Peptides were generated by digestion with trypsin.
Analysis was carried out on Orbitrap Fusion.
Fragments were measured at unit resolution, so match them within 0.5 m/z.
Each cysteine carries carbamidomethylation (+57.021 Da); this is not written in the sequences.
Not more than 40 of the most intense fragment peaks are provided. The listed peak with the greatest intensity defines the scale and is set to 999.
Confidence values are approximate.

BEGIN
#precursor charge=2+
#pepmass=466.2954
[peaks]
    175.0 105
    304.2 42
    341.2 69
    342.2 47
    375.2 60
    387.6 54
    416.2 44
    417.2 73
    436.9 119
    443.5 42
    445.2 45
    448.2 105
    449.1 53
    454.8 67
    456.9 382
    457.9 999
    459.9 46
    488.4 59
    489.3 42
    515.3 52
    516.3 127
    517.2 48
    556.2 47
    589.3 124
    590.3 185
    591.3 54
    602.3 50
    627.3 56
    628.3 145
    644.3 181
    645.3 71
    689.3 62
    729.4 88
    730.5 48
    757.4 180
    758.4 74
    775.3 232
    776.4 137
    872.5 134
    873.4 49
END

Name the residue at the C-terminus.
The residue is arginine (R).

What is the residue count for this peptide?
A total of 7 residues.

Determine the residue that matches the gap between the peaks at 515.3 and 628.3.
Observed difference: 113.0. Matching residue: leucine or isoleucine (L/I). Residue mass: 113.1.

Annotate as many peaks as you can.
parent-H2O++ (456.9), y6 (775.3), b5 (644.3), b6 (757.4), y5 (628.3), y6 isotope (776.4), b4 (516.3), y1 (175.0), a6 (729.4), b3 (417.2), b5 isotope (645.3), b5-NH3 (627.3), y4 (515.3), b4 isotope (517.2), y3 (416.2), b2 (304.2)

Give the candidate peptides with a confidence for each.
#1 RFLVQLR | 99%

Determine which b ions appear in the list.
b2, b3, b4, b5 and b6.

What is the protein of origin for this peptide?
ATP synthase subunit alpha, chloroplastic (atpA, A0A097A024), residues 457 to 463; the same sequence is also encoded elsewhere (other genes: 4).

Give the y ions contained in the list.
y1, y3, y4, y5 and y6.

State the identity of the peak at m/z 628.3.
It is y5 at m/z 628.3: the last 5 residues (LVQLR), charge 1+.